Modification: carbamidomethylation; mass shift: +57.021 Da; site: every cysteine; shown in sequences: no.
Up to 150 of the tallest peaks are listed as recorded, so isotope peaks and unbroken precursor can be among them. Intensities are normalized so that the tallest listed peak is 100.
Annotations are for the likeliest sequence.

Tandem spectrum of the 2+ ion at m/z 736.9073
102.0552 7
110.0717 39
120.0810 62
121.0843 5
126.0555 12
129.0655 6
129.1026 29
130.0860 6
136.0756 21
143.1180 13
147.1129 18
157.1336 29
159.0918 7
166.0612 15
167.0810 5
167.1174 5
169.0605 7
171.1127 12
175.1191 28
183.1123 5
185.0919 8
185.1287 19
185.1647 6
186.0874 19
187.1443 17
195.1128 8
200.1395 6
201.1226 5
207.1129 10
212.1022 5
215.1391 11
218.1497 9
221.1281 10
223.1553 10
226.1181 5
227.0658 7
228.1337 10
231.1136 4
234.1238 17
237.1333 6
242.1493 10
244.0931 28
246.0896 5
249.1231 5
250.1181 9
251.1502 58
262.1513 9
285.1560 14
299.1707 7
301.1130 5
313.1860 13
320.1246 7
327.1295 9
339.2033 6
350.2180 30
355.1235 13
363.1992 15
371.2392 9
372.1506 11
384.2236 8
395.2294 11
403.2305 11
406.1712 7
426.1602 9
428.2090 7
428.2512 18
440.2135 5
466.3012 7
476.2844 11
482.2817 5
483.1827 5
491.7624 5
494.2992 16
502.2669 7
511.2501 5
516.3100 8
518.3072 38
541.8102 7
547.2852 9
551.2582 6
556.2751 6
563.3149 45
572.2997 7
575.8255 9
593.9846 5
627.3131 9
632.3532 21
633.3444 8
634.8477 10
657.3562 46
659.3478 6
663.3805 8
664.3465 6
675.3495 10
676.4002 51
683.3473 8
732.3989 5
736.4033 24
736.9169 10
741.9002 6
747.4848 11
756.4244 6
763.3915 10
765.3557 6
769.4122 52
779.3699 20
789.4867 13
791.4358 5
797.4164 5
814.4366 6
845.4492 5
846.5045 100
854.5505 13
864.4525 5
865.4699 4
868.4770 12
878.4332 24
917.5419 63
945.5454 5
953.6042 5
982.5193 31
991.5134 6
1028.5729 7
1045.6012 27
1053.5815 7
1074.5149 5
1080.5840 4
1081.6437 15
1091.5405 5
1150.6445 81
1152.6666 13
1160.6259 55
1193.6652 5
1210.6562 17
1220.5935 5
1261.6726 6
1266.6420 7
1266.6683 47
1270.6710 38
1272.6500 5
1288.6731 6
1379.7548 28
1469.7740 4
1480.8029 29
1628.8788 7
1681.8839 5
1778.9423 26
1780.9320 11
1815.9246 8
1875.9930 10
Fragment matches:
175.12 → y1
262.15 → y2
363.20 → y3
476.28 → y4
563.31 → y5
676.40 → y6
789.49 → y7
846.50 → y8
917.54 → y9
1045.60 → y10
1160.63 → y11
185.13 → b2
313.19 → b3
556.28 → b5
627.31 → b6
797.42 → b8
1028.57 → y10-NH3
572.30 → y11-NH3++
1270.67 → y12-H2O
167.12 → b2-H2O
157.13 → a2
242.15 → int(AGI)
372.15 → int(QDQ)
Peptide: ALQDQAGILSLTSR
Probability correct: 0.99
Theoretical neutral mass: 1471.7995 Da
Precursor mass error: +0.4 ppm
Source protein: Ornithine aminotransferase (NEMVEDRAFT_v1g159041, A7RIC3)
Location: 91-104
Taxon: Nematostella vectensis
Order not fixed by the main ion series: A1-L2

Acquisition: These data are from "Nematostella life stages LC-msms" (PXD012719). Sample origin: Nematostella vectensis. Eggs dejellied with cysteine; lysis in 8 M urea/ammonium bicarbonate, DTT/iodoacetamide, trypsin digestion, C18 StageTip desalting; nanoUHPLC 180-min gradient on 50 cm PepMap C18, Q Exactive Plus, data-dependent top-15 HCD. Peptides were produced with trypsin as the protease. Fragments with a clear isotope pattern were recalculated as singly charged ions.